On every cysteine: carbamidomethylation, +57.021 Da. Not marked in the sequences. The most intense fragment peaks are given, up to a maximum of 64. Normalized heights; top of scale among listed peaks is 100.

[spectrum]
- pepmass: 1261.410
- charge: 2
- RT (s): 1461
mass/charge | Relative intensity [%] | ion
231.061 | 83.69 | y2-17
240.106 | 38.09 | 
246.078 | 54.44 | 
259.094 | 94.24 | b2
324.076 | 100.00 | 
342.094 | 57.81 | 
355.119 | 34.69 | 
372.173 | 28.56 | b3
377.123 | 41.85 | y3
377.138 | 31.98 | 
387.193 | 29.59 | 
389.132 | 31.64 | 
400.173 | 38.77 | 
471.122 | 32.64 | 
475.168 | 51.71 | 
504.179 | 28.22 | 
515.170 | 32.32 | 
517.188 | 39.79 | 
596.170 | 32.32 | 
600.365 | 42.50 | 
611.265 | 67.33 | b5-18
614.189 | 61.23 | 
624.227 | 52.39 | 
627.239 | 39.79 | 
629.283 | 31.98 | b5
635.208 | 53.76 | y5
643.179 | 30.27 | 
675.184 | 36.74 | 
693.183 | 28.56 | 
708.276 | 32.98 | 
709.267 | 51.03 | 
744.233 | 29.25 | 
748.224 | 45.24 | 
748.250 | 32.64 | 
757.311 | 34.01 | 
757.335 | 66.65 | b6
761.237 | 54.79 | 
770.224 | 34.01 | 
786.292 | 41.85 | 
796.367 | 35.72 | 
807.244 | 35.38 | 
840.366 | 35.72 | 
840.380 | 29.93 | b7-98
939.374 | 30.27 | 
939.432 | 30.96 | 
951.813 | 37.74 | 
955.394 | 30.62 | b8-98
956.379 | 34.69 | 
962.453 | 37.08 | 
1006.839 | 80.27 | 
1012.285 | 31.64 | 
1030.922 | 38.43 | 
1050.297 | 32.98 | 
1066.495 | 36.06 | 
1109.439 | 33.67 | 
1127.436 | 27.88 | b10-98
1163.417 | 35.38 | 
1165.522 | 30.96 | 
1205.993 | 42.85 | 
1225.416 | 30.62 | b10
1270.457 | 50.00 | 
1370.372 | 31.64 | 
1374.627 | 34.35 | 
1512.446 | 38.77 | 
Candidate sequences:
#1 EELEQQT[Phospho]DGDCEEDEEEEND (strong, 90%)
Elemental formula: C92H137N24O55PS
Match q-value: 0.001
Organism: Homo sapiens
Measured neutral mass: 2520.805 Da
Specificity: one end was not made by the enzyme

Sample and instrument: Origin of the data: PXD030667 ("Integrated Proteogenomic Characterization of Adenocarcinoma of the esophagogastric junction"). The sample material stems from Homo sapiens. Enzyme: trypsin. The instrument was autoflex.